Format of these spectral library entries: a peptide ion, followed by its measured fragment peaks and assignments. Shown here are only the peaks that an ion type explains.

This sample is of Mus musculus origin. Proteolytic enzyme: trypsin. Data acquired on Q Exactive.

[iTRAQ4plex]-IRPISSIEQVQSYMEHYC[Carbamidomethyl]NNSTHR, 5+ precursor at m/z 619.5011
BEGIN PEAKS
101.071	238 [Q immonium]
102.055	114 [E immonium]
110.071	374 [H immonium]
136.076	642 [Y immonium]
145.108	96 [intact tag]
158.092	46 [y1-NH3]
175.119	328 [y1]
198.087	63 [internal QS-H2O]
216.097	62 [internal QS]
221.103	53 [internal TH-H2O]
223.108	191 [internal SY-CO]
239.113	47 [internal TH]
240.098	102 [internal EQ-H2O]
249.097	61 [internal EH-H2O]
251.102	99 [internal SY]
258.108	58 [internal EQ]
261.089	50 [internal ME]
267.109	62 [internal EH]
273.135	81 [internal HY-CO]
295.150	62 [y2-NH3]
301.129	105 [internal HY]
312.177	110 [y2]
356.234	43 [b5(2+)]
390.746	191 [b6-H2O(2+)]
398.149	86 [internal MEH]
399.751	353 [b6(2+)]
413.224	80 [y3]
414.293	51 [b2]
447.287	87 [b7-H2O(2+)]
456.293	458 [b7(2+)]
500.257	141 [y4]
520.815	1000 [b8(2+)]
584.844	560 [b9(2+)]
594.752	209 [y9(2+)]
597.279	43 [y5-NH3]
614.300	111 [y5]
659.270	42 [y10(2+)]
711.464	45 [b5]
724.791	85 [y11(2+)]
728.343	167 [y6]
770.500	104 [a6]
780.486	209 [b6-H2O]
798.496	441 [b6]
806.324	59 [y12(2+)]
841.332	50 [y13-NH3(2+)]
849.841	89 [y13(2+)]
871.351	98 [y7-NH3]
883.586	171 [a7]
888.375	408 [y7]
905.361	82 [y14-NH3(2+)]
911.579	251 [b7]
1012.628	87 [a8]
1034.410	78 [y8-NH3]
1040.623	407 [b8]
1051.437	526 [y8]
1168.685	92 [b9]
1171.467	49 [y9-NH3]
1188.496	176 [y9]
1317.537	85 [y10]
1448.578	49 [y11]
END PEAKS
Assignment confidence: very high, 99%

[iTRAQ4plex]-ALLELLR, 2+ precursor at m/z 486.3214
BEGIN PEAKS
102.055	35 [E immonium]
112.087	50 [R-NH3 immonium]
145.108	410 [intact tag]
158.092	188 [y1-NH3]
175.119	1000 [y1]
188.150	297 [a1]
199.181	116 [internal LL-CO]
215.139	43 [internal LE-CO]
216.146	399 [b1]
227.175	119 [internal LL]
243.134	162 [internal LE]
271.176	224 [y2-NH3]
288.203	81 [y2]
301.235	88 [a2]
329.230	323 [b2]
356.217	248 [internal LLE]
384.260	115 [y3-NH3]
401.287	344 [y3]
414.320	109 [a3]
442.314	297 [b3]
469.302	74 [internal LLEL]
477.317	33 [prec-H2O(2+)]
513.305	34 [y4-NH3]
530.329	297 [y4]
543.363	54 [a4]
571.357	907 [b4]
643.414	518 [y5]
656.447	46 [a5]
684.442	260 [b5]
739.473	30 [y6-NH3]
756.498	914 [y6]
END PEAKS
Assignment confidence: very high, 99%

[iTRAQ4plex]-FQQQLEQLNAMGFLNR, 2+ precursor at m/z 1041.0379
BEGIN PEAKS
101.071	201 [Q immonium]
120.081	485 [F immonium]
145.108	663 [intact tag]
158.092	151 [y1-NH3]
175.119	1000 [y1]
264.182	183 [a1]
272.135	262 [y2-NH3]
292.178	447 [b1]
420.236	386 [b2]
548.295	406 [b3]
606.334	185 [y5]
676.353	558 [b4]
808.411	207 [y7]
922.457	248 [y8]
1163.602	338 [y10]
END PEAKS
Assignment confidence: very high, 99%

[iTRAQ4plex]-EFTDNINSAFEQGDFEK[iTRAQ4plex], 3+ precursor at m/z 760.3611
BEGIN PEAKS
120.081	666 [F immonium]
145.108	291 [intact tag]
246.156	188 [a1]
274.152	139 [b1]
291.215	630 [y1]
402.250	125 [y2-H2O]
420.257	276 [y2]
421.220	119 [b2]
504.257	75 [b3-H2O]
522.272	81 [b3]
567.323	443 [y3]
637.295	526 [b4]
682.350	123 [y4]
739.374	361 [y5]
751.338	1000 [b5]
836.433	82 [a6]
850.408	196 [y6-NH3]
864.422	369 [b6]
978.465	163 [b7]
996.476	204 [y7]
1047.489	108 [b8-H2O]
1065.497	84 [b8]
1118.519	77 [b9-H2O]
1143.544	109 [y8]
END PEAKS
Assignment confidence: very high, 99%